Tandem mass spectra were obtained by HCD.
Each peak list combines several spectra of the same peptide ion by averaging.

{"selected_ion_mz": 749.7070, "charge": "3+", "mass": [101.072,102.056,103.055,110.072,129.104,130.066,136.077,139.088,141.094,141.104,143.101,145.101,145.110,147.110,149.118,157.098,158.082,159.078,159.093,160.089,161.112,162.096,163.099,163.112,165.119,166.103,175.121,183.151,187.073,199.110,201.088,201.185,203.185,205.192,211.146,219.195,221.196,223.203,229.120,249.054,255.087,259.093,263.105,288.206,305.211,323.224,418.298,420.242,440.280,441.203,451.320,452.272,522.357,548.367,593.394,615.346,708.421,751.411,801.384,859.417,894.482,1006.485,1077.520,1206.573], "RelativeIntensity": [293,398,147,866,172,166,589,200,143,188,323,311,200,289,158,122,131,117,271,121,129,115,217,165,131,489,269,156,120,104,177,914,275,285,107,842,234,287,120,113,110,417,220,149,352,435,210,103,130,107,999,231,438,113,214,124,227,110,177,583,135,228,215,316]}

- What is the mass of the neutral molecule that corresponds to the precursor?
  Result 2246.099 Da; calc: (m/z − 1.00728) × 3.

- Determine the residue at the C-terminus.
  Lysine [K].

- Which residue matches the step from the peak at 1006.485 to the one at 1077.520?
  For a gap of 71.035, the match is alanine (A), with residue mass 71.037.

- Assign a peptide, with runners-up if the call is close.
  [iTRAQ8plex]-FYEDFAEFDADAAK[iTRAQ8plex]
P(correct): 99%

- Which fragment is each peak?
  [(451.320, "y1"), (522.357, "y2"), (593.394, "y3"), (708.421, "y4"), (894.482, "y6"), (615.346, "b2"), (859.417, "b4"), (1006.485, "b5"), (1077.520, "b6"), (1206.573, "b7"), (102.056, "Imm-E"), (136.077, "Imm-Y"), (305.211, "cleaved tag")]

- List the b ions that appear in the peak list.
  b2, b4, b5, b6 and b7.

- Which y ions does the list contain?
  y1, y2, y3, y4 and y6.

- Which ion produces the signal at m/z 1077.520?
  m/z 1077.520 is b6: the first 6 residues (FYEDFA), charge 1+.